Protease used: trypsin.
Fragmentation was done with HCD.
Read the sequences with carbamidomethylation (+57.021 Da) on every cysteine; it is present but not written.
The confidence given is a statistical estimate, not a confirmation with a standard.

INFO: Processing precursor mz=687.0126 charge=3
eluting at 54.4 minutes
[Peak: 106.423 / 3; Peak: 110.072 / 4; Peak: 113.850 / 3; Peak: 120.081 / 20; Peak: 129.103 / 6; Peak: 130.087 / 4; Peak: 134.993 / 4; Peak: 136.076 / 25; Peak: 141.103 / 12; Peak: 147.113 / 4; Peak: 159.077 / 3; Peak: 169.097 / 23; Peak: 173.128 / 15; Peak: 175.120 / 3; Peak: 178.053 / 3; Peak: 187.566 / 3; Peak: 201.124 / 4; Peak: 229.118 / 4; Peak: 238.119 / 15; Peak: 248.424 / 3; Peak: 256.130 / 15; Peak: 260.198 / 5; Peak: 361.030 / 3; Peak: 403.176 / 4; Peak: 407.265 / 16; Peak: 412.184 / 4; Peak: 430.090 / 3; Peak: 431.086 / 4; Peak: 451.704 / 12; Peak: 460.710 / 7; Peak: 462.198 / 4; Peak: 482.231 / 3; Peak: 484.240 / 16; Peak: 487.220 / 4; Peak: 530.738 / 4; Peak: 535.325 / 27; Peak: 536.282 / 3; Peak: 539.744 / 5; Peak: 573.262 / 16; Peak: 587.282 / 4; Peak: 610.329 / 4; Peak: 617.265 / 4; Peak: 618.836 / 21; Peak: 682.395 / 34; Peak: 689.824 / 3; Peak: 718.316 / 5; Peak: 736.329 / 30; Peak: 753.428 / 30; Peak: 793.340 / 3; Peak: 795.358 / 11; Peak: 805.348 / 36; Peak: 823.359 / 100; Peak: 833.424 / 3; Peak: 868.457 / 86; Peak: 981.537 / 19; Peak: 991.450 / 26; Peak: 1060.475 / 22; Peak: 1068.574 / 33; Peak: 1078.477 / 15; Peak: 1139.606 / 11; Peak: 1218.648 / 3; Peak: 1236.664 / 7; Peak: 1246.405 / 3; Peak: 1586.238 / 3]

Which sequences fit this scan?
ERASEYSPASLDAFGAFLK
Certainty: 0.99

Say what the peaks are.
120.081 immonium F; 129.103 y1-H2O; 130.087 y1-NH3; 136.076 immonium Y; 141.103 int(PA-CO); 147.113 y1; 159.077 int(AS); 169.097 int(PA); 173.128 int(SL-CO); 201.124 int(SL); 229.118 int(LD); 238.119 int(SPA-H2O); 256.130 int(SPA); 260.198 y2; 403.176 b7-H2O++; 407.265 y3; 412.184 b7++; 451.704 b8-H2O++; 460.710 b8++; 484.240 int(PASLD); 487.220 b9-H2O++; 530.738 b10-H2O++; 535.325 y5; 539.744 b10++; 573.262 b5; 587.282 b11-H2O++; 618.836 y12++; 682.395 y6; 718.316 b6-H2O; 736.329 b6; 753.428 y7; 795.358 a7; 805.348 b7-H2O; 823.359 b7; 868.457 y8; 981.537 y9; 991.450 b9; 1060.475 b10-H2O; 1068.574 y10; 1078.477 b10; 1139.606 y11; 1218.648 y12-H2O; 1236.664 y12